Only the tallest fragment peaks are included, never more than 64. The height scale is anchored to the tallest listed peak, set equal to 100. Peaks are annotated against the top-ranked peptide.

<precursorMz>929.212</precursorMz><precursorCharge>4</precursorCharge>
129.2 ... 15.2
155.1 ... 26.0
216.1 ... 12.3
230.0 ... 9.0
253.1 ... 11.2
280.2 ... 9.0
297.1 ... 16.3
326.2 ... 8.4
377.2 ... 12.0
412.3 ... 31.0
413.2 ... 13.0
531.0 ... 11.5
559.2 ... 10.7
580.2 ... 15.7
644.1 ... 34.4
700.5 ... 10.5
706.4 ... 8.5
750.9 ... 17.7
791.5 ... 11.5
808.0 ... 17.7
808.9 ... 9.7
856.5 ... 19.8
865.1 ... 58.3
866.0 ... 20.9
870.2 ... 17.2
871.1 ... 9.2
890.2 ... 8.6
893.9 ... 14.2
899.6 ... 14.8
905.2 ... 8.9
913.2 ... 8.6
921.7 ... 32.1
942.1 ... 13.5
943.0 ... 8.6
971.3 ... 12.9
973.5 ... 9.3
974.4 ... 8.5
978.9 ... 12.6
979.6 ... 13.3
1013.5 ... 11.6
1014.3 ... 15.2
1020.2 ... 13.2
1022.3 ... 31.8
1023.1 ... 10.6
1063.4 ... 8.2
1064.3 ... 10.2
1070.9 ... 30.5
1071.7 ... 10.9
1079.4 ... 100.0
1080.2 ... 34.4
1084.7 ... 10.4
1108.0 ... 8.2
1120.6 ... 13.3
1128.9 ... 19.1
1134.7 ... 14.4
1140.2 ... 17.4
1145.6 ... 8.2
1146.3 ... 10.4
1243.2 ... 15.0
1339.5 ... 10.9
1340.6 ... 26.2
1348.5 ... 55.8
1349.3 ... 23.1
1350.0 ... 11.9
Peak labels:
y(5) 580.2
y(7) +PN 791.5
y(11)^2 644.1
y(12)^2 +L 700.5
y(13)^2 +T 750.9
y(14)^2 +N 808.0
y(15)^2 +N 865.1
y(16)^2 +I 921.7
y(17)^2 +N 978.9
y(18)^2 +S 1022.3
y(19)^2 +N 1079.4
y(20)^2 +V 1128.9
y(24)^2 1348.5
y(25)^3 +K 942.1
b(3)-98 297.1
b(3)-18 377.2
b(4)-98 412.3
b(6)-98 706.4
a(2) 253.1
b(5)-98 or b(9)^2 559.2
Peptide matches:
1) S[Phospho]INDFFSKPNNNVNSNINNTLPNRKPNPPPNR (80%)
2) SINDFFS[Phospho]KPNNNVNSNINNTLPNRKPNPPPNR (20%)

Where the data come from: Species: Saccharomyces cerevisiae. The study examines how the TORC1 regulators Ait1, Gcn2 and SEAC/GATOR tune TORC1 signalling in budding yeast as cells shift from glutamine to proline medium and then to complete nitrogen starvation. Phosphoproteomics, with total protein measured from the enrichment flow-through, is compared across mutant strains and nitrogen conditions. Proteolytic enzyme: trypsin. The instrument was Orbitrap Fusion Lumos. Fragment masses are of low resolution, good to about 0.5 m/z.